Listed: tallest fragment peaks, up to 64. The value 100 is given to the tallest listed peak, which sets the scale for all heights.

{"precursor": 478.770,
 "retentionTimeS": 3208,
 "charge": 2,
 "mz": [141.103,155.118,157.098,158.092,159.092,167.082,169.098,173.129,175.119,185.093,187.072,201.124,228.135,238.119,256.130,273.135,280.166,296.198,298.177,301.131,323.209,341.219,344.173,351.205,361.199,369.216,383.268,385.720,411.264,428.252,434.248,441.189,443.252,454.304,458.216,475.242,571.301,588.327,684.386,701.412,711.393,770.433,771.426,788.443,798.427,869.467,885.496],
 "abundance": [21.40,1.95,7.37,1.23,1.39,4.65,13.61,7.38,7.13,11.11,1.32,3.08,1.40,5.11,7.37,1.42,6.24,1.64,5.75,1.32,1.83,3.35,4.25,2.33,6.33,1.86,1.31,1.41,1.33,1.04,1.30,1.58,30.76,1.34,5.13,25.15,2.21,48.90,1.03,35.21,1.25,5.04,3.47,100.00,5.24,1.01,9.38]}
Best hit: APSLLNWR
Assignment confidence: very high, 99%
Modified residues: none; Bonds covered: 7 of 7; Protein match: Host cell factor 2 (HCFC2, Q9Y5Z7); Species: Homo sapiens; Observed mass: 955.525 Da; Order not fixed by the main ion series: none
Fragment matches: 175.12 y_1, 361.20 y_2, 475.24 y_3, 588.33 y_4, 701.41 y_5, 788.44 y_6, 885.50 y_7, 443.25 y_7^2, 169.10 b_2, 256.13 b_3, 369.22 b_4, 158.09 y_1-NH3, 344.17 y_2-NH3, 458.22 y_3-NH3, 571.30 y_4-NH3, 684.39 y_5-NH3, 770.43 y_6-H2O, 385.72 y_6-H2O^2, 434.25 y_7-H2O^2, 238.12 b_3-H2O, 141.10 a_2, 228.14 a_3, 341.22 a_4, 157.10 int PS-CO, 167.08 int PS-H2O, 173.13 int SL-CO, 185.09 int PS, 201.12 int SL, 273.14 int NW-CO, 280.17 int PSL-H2O, 298.18 int PSL, 301.13 int NW, 411.26 int PSLL, 428.25 int SLLN, 159.09 immonium W

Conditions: Material from Homo sapiens was analysed. Fragmentation method: HCD.